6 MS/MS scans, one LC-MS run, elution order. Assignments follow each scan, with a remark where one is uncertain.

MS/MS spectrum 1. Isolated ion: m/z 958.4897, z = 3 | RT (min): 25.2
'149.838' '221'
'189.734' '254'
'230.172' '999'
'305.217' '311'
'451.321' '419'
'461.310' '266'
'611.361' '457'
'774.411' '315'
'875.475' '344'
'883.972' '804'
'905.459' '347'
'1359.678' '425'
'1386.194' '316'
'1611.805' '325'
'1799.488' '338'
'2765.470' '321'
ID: (tmtpro)-RSENK(tmtpro)NEGQDAMMYC(cam)K(tmtpro) (probable)
Calculated mass: 2872.4452 Da | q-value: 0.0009 | Source protein: Neuroplastin (Nptn, P97300) | Residues: 244-259 | Taxon: Mus musculus
Fragment matches:
451.321 y1
611.361 y2
774.411 y3
905.459 y4
461.310 b1
883.972 b10++
305.217 whole tag

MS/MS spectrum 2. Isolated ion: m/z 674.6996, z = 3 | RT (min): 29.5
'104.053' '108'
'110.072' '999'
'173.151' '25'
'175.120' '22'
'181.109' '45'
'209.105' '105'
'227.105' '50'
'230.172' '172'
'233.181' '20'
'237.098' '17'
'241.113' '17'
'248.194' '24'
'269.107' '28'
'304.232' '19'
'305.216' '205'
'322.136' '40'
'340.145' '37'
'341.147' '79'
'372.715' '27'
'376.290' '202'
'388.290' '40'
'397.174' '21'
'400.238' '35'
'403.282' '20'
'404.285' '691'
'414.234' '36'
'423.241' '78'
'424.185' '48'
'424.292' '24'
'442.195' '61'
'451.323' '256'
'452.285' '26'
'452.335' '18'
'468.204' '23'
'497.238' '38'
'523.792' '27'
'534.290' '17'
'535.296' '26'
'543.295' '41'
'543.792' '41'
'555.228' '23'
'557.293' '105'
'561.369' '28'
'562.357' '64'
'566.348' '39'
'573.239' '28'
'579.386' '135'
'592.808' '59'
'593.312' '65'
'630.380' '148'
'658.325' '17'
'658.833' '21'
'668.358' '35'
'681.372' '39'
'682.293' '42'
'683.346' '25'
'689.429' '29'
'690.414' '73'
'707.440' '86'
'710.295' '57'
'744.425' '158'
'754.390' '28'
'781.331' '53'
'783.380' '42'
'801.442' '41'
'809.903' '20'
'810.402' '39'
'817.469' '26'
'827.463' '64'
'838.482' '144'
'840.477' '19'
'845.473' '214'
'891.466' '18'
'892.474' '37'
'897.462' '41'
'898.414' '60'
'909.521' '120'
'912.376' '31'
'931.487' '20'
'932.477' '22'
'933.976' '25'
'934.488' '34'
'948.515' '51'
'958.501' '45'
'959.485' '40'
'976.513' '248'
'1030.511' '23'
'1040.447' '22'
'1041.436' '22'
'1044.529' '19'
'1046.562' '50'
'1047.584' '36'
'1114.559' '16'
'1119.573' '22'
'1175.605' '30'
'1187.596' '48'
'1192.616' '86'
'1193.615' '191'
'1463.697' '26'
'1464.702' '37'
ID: (tmtpro)-VPENTMHAMQQK(tmtpro) (secure)
Calculated mass: 2021.0683 Da | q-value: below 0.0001 | Source protein: Alpha-actinin-1 (Actn1, Q7TPR4) | Residues: 301-312 | Taxon: Mus musculus
Fragment matches:
451.323 y1
579.386 y2
707.440 y3
838.482 y4
909.521 y5
523.792 y6++
809.903 y11++
404.285 b1
630.380 b3
744.425 b4
845.473 b5
976.513 b6
557.293 b7++
592.808 b8++
658.325 b9++
561.369 y2-H2O
562.357 y2-NH3
689.429 y3-H2O
690.414 y3-NH3
827.463 b5-H2O
958.501 b6-H2O
959.485 b6-NH3
376.290 a1
948.515 a6
181.109 internal-HA-CO
209.105 internal-HA
227.105 internal-PE
241.113 internal-MH-CO
269.107 internal-MH
340.145 internal-MHA
341.147 internal-PEN
442.195 internal-PENT
468.204 internal-HAMQ
573.239 internal-PENTM
710.295 internal-PENTMH
104.053 imm(M)
110.072 imm(H)
305.216 whole tag
593.312 b8++ isotope
810.402 y11++ isotope

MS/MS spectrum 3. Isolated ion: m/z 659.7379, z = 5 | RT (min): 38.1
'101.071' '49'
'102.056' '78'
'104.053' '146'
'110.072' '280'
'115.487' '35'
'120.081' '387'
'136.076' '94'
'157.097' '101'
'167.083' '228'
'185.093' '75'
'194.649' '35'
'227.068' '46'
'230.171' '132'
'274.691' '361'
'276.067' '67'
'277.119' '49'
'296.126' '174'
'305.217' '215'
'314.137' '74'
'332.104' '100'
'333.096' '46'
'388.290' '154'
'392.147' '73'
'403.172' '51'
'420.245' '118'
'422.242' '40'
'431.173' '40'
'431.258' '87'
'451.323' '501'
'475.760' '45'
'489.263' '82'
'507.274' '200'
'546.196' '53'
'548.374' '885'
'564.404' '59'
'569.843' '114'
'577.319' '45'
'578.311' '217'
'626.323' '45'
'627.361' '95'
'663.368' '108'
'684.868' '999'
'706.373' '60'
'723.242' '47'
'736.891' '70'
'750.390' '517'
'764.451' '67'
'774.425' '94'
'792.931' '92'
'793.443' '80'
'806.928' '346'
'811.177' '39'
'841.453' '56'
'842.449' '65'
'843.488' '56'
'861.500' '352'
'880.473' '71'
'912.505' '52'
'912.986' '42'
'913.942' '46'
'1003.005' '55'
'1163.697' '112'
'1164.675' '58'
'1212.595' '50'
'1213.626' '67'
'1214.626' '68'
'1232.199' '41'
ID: (tmtpro)-DSAQK(tmtpro)DDMIFEDC(cam)GNVPSEPK(tmtpro) (secure)
Calculated mass: 3293.6366 Da | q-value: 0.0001 | Source protein: Sodium/potassium-transporting ATPase subunit beta-1 (Atp1b1, P14094) | Residues: 114-134 | Taxon: Mus musculus
Fragment matches:
451.323 y1
548.374 y2
274.691 y2++
764.451 y4
861.500 y5
431.258 y5++
420.245 b1
507.274 b2
578.311 b3
706.373 b4
569.843 b5++
627.361 b6++
684.868 b7++
750.390 b8++
806.928 b9++
880.473 b10++
843.488 y5-H2O
489.263 b2-H2O
157.097 internal-PS-CO
167.083 internal-PS-H2O
185.093 internal-PS
276.067 internal-DC(cam)
277.119 internal-FE
296.126 internal-PSE-H2O
314.137 internal-PSE
332.104 internal-C(cam)GN
392.147 internal-FED
431.173 internal-C(cam)GNV
663.368 internal-K(tmtpro)DD
101.071 imm(Q)
102.056 imm(E)
104.053 imm(M)
120.081 imm(F)
305.217 whole tag

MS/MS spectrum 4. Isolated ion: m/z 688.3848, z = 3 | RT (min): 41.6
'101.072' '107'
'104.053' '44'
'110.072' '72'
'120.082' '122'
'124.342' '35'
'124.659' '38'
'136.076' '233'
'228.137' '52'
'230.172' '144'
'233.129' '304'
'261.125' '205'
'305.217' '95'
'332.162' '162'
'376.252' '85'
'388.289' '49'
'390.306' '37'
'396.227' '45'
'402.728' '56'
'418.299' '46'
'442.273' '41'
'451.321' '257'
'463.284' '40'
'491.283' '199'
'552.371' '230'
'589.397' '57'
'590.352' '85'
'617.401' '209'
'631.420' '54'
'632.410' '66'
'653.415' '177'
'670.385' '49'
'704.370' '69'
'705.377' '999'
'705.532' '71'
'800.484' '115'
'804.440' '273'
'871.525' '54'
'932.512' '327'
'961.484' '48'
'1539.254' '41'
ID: (tmtpro)-ADVDVQPYAFTTK(tmtpro) (secure)
Calculated mass: 2062.1232 Da | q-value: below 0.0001 | Source protein: GTP-binding protein 4 (Gtpbp4, Q99ME9) | Residues: 191-203 | Taxon: Mus musculus
Fragment matches:
451.321 y1
552.371 y2
653.415 y3
800.484 y4
871.525 y5
376.252 b1
491.283 b2
590.352 b3
705.377 b4
804.440 b5
932.512 b6
463.284 a2
228.137 internal-VQ
233.129 internal-PY-CO
261.125 internal-PY
332.162 internal-PYA
101.072 imm(Q)
120.082 imm(F)
136.076 imm(Y)
305.217 whole tag

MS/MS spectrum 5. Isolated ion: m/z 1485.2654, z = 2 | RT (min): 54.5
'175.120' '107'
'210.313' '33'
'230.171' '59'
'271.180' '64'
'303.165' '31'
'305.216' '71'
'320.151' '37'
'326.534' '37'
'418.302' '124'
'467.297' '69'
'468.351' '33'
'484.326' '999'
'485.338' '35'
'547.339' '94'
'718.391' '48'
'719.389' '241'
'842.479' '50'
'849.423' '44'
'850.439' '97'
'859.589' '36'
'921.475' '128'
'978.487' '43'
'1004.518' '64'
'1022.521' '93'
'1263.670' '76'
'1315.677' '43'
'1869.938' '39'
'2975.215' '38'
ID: (tmtpro)-LEGDMATIQVYEETSGVSVGDPVLR (probable)
Calculated mass: 2968.5024 Da | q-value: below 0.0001 | Source protein: V-type proton ATPase catalytic subunit A (Atp6v1a, P50516) | Residues: 57-81 | Taxon: Mus musculus
Fragment matches:
175.120 y1
484.326 y4
842.479 y8
1315.677 y13
418.302 b1
547.339 b2
719.389 b4
850.439 b5
921.475 b6
1022.521 b7
1263.670 b9
271.180 y2-NH3
467.297 y4-NH3
1004.518 b7-H2O
305.216 whole tag

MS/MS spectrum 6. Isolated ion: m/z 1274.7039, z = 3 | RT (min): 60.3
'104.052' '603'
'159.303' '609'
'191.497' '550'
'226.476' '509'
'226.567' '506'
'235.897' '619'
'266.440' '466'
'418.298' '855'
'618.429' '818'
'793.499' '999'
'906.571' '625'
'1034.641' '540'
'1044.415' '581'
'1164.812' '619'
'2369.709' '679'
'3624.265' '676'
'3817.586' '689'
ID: (tmtpro)-IVEFLQSFDEITAMTGDGVNDAPALK(tmtpro)K(tmtpro) (uncertain)
Fragment matches:
1164.812 y5
618.429 y6++
418.298 b1
793.499 b4
906.571 b5
1034.641 b6
104.052 imm(M)

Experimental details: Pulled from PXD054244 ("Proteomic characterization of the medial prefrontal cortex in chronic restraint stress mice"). The sample derives from Mus musculus. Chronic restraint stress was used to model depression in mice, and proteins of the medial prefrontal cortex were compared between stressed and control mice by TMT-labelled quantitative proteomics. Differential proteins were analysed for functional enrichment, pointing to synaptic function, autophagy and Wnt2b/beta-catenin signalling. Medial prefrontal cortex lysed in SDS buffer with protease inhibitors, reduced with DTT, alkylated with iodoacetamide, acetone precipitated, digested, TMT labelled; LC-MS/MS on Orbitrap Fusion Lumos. Conditions of this sample: material: medial prefrontal cortex. The peptides come from proteins digested with trypsin. Instrument for these spectra: Orbitrap Fusion Lumos.